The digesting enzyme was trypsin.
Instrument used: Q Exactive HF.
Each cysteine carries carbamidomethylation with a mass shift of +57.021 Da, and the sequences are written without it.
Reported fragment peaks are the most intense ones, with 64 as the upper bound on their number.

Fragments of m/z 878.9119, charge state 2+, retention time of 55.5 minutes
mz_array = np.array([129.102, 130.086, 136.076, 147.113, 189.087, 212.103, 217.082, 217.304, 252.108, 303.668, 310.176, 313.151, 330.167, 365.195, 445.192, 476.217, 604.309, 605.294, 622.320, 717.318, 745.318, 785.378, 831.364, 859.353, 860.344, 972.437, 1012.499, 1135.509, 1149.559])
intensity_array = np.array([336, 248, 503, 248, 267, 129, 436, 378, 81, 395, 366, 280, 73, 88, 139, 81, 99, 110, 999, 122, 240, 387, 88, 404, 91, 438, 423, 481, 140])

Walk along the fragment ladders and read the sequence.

Neutral precursor mass: 1755.809 Da, from m/z 878.9119 at charge 2+.

For the y series, read from the C-terminus and start from water plus a proton (19.018):
y1 147.113: +128.095 = K
y2 310.176: +163.063 = Y
y 622.320: +312.144 = an open gap
y 785.378: +163.058 = Y
y 1012.499: +227.121 = maybe A + R, or L/I + N, or Q + V; order not shown
y 1149.559: +137.060 = H
Step from the last y ion to MH+: 607.26 = an open gap

Start at 1.007 (a proton) and follow the b series from the N-terminus:
b2 217.082: +216.075 = maybe D + T, or E + S; order not shown
b3 330.167: +113.085 = L/I
b4 445.192: +115.025 = D
b6 745.318: +300.126 = maybe H + Y, or N + W; order not shown
b7 859.353: +114.035 = N
b8 972.437: +113.084 = L/I
b9 1135.509: +163.072 = Y

From b 445.192, y 1149.559 and the neutral mass: 163.07 = Y

That gives <gap 216.075>LDYHNLY<gap 312.144>YK; these steps do not settle the rest. Any L could be I.

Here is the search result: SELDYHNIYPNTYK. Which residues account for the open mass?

216.075 Da is SE, whose residues add up to 216.075.
312.144 Da is PNT, whose residues add up to 312.143.
Its calculated mass is 1755.810 Da, and the precursor gives 1755.809.

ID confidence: 0.99
Assigned peaks:
mz,ion
622.320,y5
136.076,immonium Y
1135.509,b9
972.437,b8
217.082,b2
1012.499,y8
859.353,b7
785.378,y6
310.176,y2
129.102,y1-H2O
313.151,PNT internal
189.087,a2
147.113,y1
130.086,y1-NH3
745.318,b6
1149.559,y9
445.192,b4
212.103,PN internal
717.318,a6
605.294,y5-NH3
604.309,y5-H2O
831.364,a7
365.195,HNI internal
252.108,HN internal
476.217,YPNT internal
330.167,b3